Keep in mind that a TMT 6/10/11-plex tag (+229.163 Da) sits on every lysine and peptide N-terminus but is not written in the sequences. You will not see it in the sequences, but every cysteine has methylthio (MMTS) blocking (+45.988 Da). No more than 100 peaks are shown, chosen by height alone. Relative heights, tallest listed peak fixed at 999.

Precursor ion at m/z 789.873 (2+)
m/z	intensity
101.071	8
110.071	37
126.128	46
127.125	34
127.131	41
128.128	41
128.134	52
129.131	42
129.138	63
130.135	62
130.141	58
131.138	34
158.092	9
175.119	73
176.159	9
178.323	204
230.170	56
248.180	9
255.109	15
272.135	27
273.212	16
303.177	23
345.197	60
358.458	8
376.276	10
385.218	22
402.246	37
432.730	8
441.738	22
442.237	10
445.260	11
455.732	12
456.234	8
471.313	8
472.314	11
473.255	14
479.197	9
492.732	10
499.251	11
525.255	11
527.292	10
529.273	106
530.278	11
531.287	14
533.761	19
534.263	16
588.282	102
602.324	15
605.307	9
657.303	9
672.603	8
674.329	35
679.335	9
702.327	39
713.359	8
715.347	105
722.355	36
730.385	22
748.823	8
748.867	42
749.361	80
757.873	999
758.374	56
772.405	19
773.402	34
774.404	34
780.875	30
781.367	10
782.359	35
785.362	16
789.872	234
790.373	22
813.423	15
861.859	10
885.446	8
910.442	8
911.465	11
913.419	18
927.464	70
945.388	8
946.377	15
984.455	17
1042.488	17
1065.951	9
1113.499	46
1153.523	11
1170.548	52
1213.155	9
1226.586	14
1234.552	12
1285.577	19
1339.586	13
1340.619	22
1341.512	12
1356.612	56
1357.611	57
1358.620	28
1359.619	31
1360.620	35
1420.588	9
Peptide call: DQDNM(ox)QAELNR (confident, 99%)
Modified residues: oxidation on M5
Formula: C59[13C]4H104N19[15N]O25S
Calculated mass: 1577.7307 Da
Intensity explained: 65%
Bond coverage: 9 of 10
Protein match: Kinesin-1 heavy chain (Kif5b, Q61768)
Location: 466-476
Protein's organism: Mus musculus
Assignments:
- 101.071: Q immonium
- 126.128: reporter ion
- 127.125: reporter ion
- 127.131: reporter ion
- 128.128: reporter ion
- 128.134: reporter ion
- 129.131: reporter ion
- 129.138: reporter ion
- 130.135: reporter ion
- 130.141: reporter ion
- 131.138: reporter ion
- 158.092: y1-NH3
- 175.119: y1
- 230.170: whole tag
- 272.135: y2-NH3
- 345.197: b1
- 385.218: y3-NH3
- 402.246: y3
- 445.260: a2
- 473.255: b2
- 531.287: y4
- 588.282: b3
- 602.324: y5
- 674.329: a4
- 702.327: b4
- 713.359: y6-NH3
- 730.385: y6
- 757.873: prec-CH4SO++
- 758.374: prec-CH4SO++ iso1
- 781.367: prec-NH3++
- 785.362: b5-CH4SO
- 789.872: prec++
- 790.373: prec++ iso1
- 813.423: y7-CH4SO
- 913.419: b6-CH4SO
- 927.464: y8-CH4SO
- 984.455: b7-CH4SO
- 1042.488: y9-CH4SO
- 1113.499: b8-CH4SO
- 1170.548: y10-CH4SO
- 1226.586: b9-CH4SO
- 1234.552: y10
- 1340.619: b10-CH4SO

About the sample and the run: The sample material stems from Mus musculus. Sample conditions: strain: C57BL/6J; material: quadriceps muscle; extract: TiO2 phosphopeptide enrichment (acetyl-lysine flow-through); sex: female; mixed groups: young, aged, aged + Corylin, pooled reference. Enzyme: trypsin. The mass spectrometer used for acquisition was Orbitrap Fusion Lumos.